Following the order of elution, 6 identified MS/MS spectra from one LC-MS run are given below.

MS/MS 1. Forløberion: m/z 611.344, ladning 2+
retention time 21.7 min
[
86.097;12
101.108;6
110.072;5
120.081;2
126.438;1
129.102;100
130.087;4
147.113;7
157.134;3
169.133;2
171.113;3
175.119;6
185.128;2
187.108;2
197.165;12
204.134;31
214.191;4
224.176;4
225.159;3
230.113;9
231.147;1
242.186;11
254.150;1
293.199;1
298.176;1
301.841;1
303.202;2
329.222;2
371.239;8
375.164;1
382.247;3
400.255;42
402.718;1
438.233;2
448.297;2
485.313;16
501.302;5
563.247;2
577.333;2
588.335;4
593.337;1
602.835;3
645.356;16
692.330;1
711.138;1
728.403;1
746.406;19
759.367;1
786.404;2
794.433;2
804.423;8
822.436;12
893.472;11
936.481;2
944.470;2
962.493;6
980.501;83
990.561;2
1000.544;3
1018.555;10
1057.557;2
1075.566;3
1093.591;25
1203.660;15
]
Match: KISFTGSTPVGK, 99%
Protein match: Succinate-semialdehyde dehydrogenase (SMACR_00212, A0A8S9A7Z7) | Observed mass: 1220.673 Da
Peak identities:
[
86.097;12 imm L/I
101.108;6 a1
110.072;5 ?
120.081;2 imm F
126.438;1 ?
129.102;100 y1-18
130.087;4 y1-17
147.113;7 y1
157.134;3 ?
169.133;2 ?
171.113;3 ?
175.119;6 ?
185.128;2 ?
187.108;2 y2-17
197.165;12 ?
204.134;31 y2
214.191;4 a2
224.176;4 b2-18
225.159;3 b2-17
230.113;9 ?
231.147;1 ?
242.186;11 b2
254.150;1 int. PVG
293.199;1 ?
298.176;1 int. TPV
301.841;1 ?
303.202;2 y3
329.222;2 b3
371.239;8 ?
375.164;1 ?
382.247;3 y4-18
400.255;42 y4
402.718;1 b8-18^2
438.233;2 y9-18^2
448.297;2 ?
485.313;16 ?
501.302;5 y5
563.247;2 ?
577.333;2 b5
588.335;4 y6
593.337;1 ?
602.835;3 prec-17^2
645.356;16 y7
692.330;1 ?
711.138;1 ?
728.403;1 ?
746.406;19 y8
759.367;1 ?
786.404;2 ?
794.433;2 ?
804.423;8 b8-18
822.436;12 b8
893.472;11 y9
936.481;2 ?
944.470;2 ?
962.493;6 y10-18
980.501;83 y10
990.561;2 a10
1000.544;3 b10-18
1018.555;10 b10
1057.557;2 ?
1075.566;3 ?
1093.591;25 y11
1203.660;15 ?
]

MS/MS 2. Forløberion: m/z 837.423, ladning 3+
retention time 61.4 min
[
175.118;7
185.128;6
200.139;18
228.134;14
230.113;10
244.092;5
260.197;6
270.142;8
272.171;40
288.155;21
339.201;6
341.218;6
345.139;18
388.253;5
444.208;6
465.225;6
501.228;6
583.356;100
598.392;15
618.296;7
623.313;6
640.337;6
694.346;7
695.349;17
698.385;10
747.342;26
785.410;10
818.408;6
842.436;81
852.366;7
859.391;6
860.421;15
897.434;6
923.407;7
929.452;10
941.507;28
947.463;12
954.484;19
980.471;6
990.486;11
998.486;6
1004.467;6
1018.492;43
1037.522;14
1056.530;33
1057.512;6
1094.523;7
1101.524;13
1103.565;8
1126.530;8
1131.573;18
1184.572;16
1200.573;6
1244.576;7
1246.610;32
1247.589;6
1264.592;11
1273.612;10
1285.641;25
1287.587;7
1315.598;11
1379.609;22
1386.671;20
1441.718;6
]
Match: NILNNAAGETAGVTQDVGSDPTLPR, 99%
Protein match: DNA-directed RNA polymerase subunit (SMACR_08817, A0A8S8ZF49) | Observed mass: 2509.247 Da
Peak identities:
[
175.118;7 y1
185.128;6 ?
200.139;18 a2
228.134;14 b2
230.113;10 int. TQ
244.092;5 int. QD
260.197;6 ?
270.142;8 ?
272.171;40 y2
288.155;21 ?
339.201;6 ?
341.218;6 b3
345.139;18 int. TQD
388.253;5 ?
444.208;6 int. VTQD
465.225;6 ?
501.228;6 ?
583.356;100 y5
598.392;15 ?
618.296;7 ?
623.313;6 b6-17
640.337;6 b6
694.346;7 b7-17
695.349;17 ?
698.385;10 y6
747.342;26 ?
785.410;10 y7
818.408;6 ?
842.436;81 y8
852.366;7 ?
859.391;6 ?
860.421;15 ?
897.434;6 b9
923.407;7 ?
929.452;10 ?
941.507;28 y9
947.463;12 ?
954.484;19 ?
980.471;6 b10-18
990.486;11 ?
998.486;6 b10
1004.467;6 ?
1018.492;43 ?
1037.522;14 ?
1056.530;33 y10
1057.512;6 ?
1094.523;7 ?
1101.524;13 ?
1103.565;8 ?
1126.530;8 b12
1131.573;18 ?
1184.572;16 y11
1200.573;6 ?
1244.576;7 ?
1246.610;32 ?
1247.589;6 ?
1264.592;11 ?
1273.612;10 ?
1285.641;25 y12
1287.587;7 ?
1315.598;11 ?
1379.609;22 ?
1386.671;20 ?
1441.718;6 y14
]

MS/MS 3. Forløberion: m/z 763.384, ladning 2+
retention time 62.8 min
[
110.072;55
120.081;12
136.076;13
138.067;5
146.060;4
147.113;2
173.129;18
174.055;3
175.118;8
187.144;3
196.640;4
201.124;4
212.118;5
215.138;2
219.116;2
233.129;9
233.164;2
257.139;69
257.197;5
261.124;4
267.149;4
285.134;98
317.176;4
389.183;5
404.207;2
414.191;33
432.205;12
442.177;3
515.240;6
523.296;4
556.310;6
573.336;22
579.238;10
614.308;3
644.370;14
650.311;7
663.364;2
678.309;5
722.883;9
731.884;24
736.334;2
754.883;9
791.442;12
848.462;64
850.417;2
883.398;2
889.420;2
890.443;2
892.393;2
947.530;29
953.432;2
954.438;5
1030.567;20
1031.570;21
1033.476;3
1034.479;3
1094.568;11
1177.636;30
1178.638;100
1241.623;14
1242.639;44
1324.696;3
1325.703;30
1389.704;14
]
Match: HFFM[+15.9949]VGFAPLTSR, 99%
Observed mass: 1524.753 Da
Peak identities:
[
110.072;55 imm H
120.081;12 imm F
136.076;13 ?
138.067;5 ?
146.060;4 ?
147.113;2 ?
173.129;18 ?
174.055;3 ?
175.118;8 y1
187.144;3 int. LT-28
196.640;4 ?
201.124;4 ?
212.118;5 ?
215.138;2 int. LT
219.116;2 ?
233.129;9 ?
233.164;2 ?
257.139;69 a2
257.197;5 ?
261.124;4 ?
267.149;4 ?
285.134;98 b2
317.176;4 ?
389.183;5 ?
404.207;2 a3
414.191;33 b3-18
432.205;12 b3
442.177;3 int. FFM[+15.9949]
515.240;6 b4-64
523.296;4 ?
556.310;6 y5-17
573.336;22 y5
579.238;10 b4
614.308;3 b5-64
644.370;14 y6
650.311;7 a5
663.364;2 ?
678.309;5 b5
722.883;9 ?
731.884;24 ?
736.334;2 ?
754.883;9 ?
791.442;12 y7
848.462;64 y8
850.417;2 ?
883.398;2 ?
889.420;2 ?
890.443;2 ?
892.393;2 ?
947.530;29 y9
953.432;2 b8
954.438;5 ?
1030.567;20 y10-64
1031.570;21 y10-64+i
1033.476;3 ?
1034.479;3 ?
1094.568;11 y10
1177.636;30 y11-64
1178.638;100 ?
1241.623;14 y11
1242.639;44 ?
1324.696;3 y12-64
1325.703;30 ?
1389.704;14 ?
]

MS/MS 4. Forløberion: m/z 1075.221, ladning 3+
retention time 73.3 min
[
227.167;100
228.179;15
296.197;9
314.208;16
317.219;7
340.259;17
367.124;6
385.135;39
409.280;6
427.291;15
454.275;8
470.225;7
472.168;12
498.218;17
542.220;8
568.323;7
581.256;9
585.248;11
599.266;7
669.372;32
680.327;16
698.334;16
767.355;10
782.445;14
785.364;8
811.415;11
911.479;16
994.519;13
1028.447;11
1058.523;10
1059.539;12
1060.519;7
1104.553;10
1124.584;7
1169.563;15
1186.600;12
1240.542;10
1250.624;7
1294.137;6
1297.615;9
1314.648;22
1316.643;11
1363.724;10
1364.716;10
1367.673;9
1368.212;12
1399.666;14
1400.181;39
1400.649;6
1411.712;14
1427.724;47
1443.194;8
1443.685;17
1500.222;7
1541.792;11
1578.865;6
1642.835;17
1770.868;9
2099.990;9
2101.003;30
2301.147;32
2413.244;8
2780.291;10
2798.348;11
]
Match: ILISPDGDITVTNDGATILQQM[+15.9949]EITNHVAK, 90%
Protein match: T-complex protein 1 subunit epsilon (SMACR_06155, A0A8S8ZFU0) | Observed mass: 3222.641 Da
Peak identities:
[
227.167;100 ?
228.179;15 ?
296.197;9 int. LIS-18
314.208;16 int. LIS
317.219;7 y3
340.259;17 b3
367.124;6 ?
385.135;39 int. PDGD
409.280;6 b4-18
427.291;15 b4
454.275;8 y4
470.225;7 ?
472.168;12 ?
498.218;17 int. PDGDI
542.220;8 ?
568.323;7 y5
581.256;9 ?
585.248;11 ?
599.266;7 int. PDGDIT
669.372;32 y6
680.327;16 ?
698.334;16 ?
767.355;10 ?
782.445;14 y7
785.364;8 ?
811.415;11 b8
911.479;16 y8
994.519;13 ?
1028.447;11 ?
1058.523;10 y9
1059.539;12 ?
1060.519;7 ?
1104.553;10 ?
1124.584;7 ?
1169.563;15 y10-17
1186.600;12 y10
1240.542;10 ?
1250.624;7 ?
1294.137;6 ?
1297.615;9 y11-17
1314.648;22 y11
1316.643;11 ?
1363.724;10 y12-64
1364.716;10 y12-64+i
1367.673;9 ?
1368.212;12 ?
1399.666;14 ?
1400.181;39 ?
1400.649;6 ?
1411.712;14 ?
1427.724;47 y12
1443.194;8 ?
1443.685;17 ?
1500.222;7 ?
1541.792;11 ?
1578.865;6 ?
1642.835;17 ?
1770.868;9 ?
2099.990;9 ?
2101.003;30 ?
2301.147;32 ?
2413.244;8 y22
2780.291;10 y26-17
2798.348;11 ?
]

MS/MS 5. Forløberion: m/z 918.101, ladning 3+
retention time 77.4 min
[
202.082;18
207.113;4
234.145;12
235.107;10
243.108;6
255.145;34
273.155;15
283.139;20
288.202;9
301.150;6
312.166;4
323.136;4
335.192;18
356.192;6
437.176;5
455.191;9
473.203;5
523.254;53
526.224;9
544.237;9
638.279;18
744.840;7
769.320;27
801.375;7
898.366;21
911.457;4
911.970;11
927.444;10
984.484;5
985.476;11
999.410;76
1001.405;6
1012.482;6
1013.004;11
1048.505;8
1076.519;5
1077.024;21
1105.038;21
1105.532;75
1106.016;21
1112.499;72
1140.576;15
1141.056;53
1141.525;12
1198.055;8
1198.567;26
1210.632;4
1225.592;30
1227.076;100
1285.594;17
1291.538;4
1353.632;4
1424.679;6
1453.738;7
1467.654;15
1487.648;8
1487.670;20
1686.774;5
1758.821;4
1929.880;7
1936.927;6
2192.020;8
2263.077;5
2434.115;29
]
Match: GGSVGDAGGASDRVVNQLLTEMDGMTSK, 99%
Protein match: CDC48 protein (SMACR_00109, A0A8S8ZNS3) | Observed mass: 2751.281 Da
Peak identities:
[
202.082;18 b3
207.113;4 ?
234.145;12 y2
235.107;10 ?
243.108;6 int. NQ
255.145;34 ?
273.155;15 a4
283.139;20 b4-18
288.202;9 ?
301.150;6 b4
312.166;4 ?
323.136;4 ?
335.192;18 y3
356.192;6 int. NQL
437.176;5 ?
455.191;9 b6-18
473.203;5 b6
523.254;53 y5
526.224;9 b7-18
544.237;9 b7
638.279;18 y6
744.840;7 ?
769.320;27 y7
801.375;7 ?
898.366;21 y8
911.457;4 y16^2
911.970;11 ?
927.444;10 ?
984.484;5 ?
985.476;11 ?
999.410;76 y9
1001.405;6 ?
1012.482;6 y18^2
1013.004;11 ?
1048.505;8 ?
1076.519;5 y20^2
1077.024;21 ?
1105.038;21 y21^2
1105.532;75 ?
1106.016;21 ?
1112.499;72 y10
1140.576;15 ?
1141.056;53 ?
1141.525;12 ?
1198.055;8 y23^2
1198.567;26 ?
1210.632;4 ?
1225.592;30 y11
1227.076;100 ?
1285.594;17 b15
1291.538;4 ?
1353.632;4 y12
1424.679;6 ?
1453.738;7 ?
1467.654;15 y13
1487.648;8 ?
1487.670;20 ?
1686.774;5 ?
1758.821;4 ?
1929.880;7 ?
1936.927;6 y17
2192.020;8 y21-17
2263.077;5 y22-17
2434.115;29 y24-18
]

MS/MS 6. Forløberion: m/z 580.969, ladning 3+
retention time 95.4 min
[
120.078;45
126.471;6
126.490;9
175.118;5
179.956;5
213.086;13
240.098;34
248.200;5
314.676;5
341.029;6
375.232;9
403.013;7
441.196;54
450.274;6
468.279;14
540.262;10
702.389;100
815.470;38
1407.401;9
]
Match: [-17.0265]-QQFPDLDVIGGNVVTR, 90%
Protein match: Inosine-5'-monophosphate dehydrogenase (SMACR_02848, A0A8S8ZTT4) | Observed mass: 1739.885 Da
Peak identities:
[
120.078;45 imm F
126.471;6 ?
126.490;9 ?
175.118;5 y1
179.956;5 ?
213.086;13 int. PD
240.098;34 b2
248.200;5 ?
314.676;5 y6-17^2
341.029;6 ?
375.232;9 y3
403.013;7 ?
441.196;54 int. PDLD
450.274;6 ?
468.279;14 ?
540.262;10 int. PDLDV
702.389;100 y7
815.470;38 y8
1407.401;9 ?
]

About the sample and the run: The material is from Sordaria macrospora. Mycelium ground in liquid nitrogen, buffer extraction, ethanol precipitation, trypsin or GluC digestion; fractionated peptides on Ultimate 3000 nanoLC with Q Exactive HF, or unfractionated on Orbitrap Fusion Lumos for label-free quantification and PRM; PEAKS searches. Sample details: strain: R19027 (wild type); genotype: wild type; genome: PRJNA391581; material: mycelium; time: 7 days; medium: BMM liquid medium; method: trypsin digestion, pH 8. Enzymatic digestion was performed using trypsin.